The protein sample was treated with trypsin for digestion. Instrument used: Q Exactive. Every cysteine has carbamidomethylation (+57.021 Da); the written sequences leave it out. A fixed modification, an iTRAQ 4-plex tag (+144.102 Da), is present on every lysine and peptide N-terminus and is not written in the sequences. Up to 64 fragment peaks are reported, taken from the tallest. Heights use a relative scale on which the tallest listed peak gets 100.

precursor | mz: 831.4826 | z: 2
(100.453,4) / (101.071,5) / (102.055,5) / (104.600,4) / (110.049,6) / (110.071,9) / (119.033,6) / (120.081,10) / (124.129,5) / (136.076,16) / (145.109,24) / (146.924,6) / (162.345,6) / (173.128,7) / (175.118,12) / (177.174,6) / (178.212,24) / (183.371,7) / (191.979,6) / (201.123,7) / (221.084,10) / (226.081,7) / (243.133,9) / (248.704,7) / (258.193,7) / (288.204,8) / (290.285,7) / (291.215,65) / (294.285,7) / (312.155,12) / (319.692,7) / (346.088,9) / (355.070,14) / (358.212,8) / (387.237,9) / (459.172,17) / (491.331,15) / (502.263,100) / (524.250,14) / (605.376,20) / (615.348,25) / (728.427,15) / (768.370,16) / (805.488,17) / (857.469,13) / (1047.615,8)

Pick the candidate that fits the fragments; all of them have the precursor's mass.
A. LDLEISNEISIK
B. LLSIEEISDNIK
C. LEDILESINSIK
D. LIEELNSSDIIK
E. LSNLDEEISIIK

Candidate C, LEDILESINSIK. Count of matched b and y ions: 6 for A, 2 for B, 11 for C, 2 for D and 2 for E.

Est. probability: 0.99
Peaks accounted for: y1 = 291.22, y3 = 491.33, y4 = 605.38, y6 = 805.49, y8 = 1047.62, b1 = 258.19, b2 = 387.24, b3 = 502.26, b4 = 615.35, b5 = 728.43, b6 = 857.47, SI-28 internal = 173.13, SI internal = 201.12, LE internal = 243.13, immonium E = 102.06, intact tag = 145.11